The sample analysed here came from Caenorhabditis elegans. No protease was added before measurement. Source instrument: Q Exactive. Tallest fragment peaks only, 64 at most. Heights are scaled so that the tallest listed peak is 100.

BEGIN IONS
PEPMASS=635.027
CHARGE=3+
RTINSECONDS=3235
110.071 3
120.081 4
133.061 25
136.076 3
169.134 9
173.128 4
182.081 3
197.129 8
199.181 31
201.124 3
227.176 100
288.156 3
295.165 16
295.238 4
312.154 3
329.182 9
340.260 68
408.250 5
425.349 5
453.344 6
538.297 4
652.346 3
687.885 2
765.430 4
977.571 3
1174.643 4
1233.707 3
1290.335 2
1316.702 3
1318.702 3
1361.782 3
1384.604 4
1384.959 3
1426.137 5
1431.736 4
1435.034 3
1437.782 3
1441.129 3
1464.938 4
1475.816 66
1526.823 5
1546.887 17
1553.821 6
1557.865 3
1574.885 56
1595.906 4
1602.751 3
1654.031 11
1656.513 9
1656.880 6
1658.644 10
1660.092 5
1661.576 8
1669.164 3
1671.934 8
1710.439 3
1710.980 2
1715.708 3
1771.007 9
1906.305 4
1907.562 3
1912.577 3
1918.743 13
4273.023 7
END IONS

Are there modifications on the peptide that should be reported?
No, there is none to report.

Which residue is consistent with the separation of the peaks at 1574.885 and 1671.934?
Gap of 97.049 observed, consistent with residue mass 97.053 for proline (P).

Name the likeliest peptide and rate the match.
- SLSLHNILVRPMNVPVN, probability 99%

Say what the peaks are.
133.061 y1 | 329.182 y3 | 201.124 b2 | 288.156 b3 | 538.297 b5 | 652.346 b6 | 765.430 b7 | 977.571 b9 | 1361.782 b12 | 1475.816 b13 | 1574.885 b14 | 1671.934 b15 | 1771.007 b16 | 312.154 y3-NH3 | 1557.865 b14-NH3 | 173.128 a2 | 1546.887 a14 | 110.071 immonium H

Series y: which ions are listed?
y1 and y3.